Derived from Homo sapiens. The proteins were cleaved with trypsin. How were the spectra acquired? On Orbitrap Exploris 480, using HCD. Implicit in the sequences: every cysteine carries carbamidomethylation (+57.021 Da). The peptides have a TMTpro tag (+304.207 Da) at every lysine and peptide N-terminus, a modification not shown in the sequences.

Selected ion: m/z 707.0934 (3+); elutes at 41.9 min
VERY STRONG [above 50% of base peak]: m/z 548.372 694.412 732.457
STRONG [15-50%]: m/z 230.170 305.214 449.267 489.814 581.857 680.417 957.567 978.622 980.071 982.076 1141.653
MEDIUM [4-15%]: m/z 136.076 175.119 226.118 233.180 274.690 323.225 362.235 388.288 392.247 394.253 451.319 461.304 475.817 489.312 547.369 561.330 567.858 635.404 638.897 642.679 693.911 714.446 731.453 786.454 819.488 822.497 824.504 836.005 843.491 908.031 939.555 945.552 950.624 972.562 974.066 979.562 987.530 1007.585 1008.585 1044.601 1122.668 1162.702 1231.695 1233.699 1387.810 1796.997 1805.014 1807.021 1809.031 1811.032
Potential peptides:
1. GSPKPSPQPSPK [very strong, 99%]
PTMs: only the fixed ones
Chemical formula: C77[13C]21H162N18[15N]6O26
Calculated monoisotopic mass: 2118.2619 Da
Intensity explained: 60%
Protein: Leiomodin-1 (LMOD1, P29536)
Protein's organism: Homo sapiens
Neutral mass: 2118.258 Da
Peaks accounted for: internal PQ 226.118, y2++ 274.690, whole tag 305.214, b1 362.235, b2 449.267, y1 451.319, b4++ 489.814, y2 548.372, b6++ 581.857, y3 635.404, b8++ 694.412, y4-H2O 714.446, y4 732.457, b10++ 786.454, y10++ 836.005, y5-NH3 843.491, y6-H2O 939.555, a4 950.624, y6 957.567, b4 978.622, y7 1044.601, y8 1141.653, b6 1162.702, b8 1387.810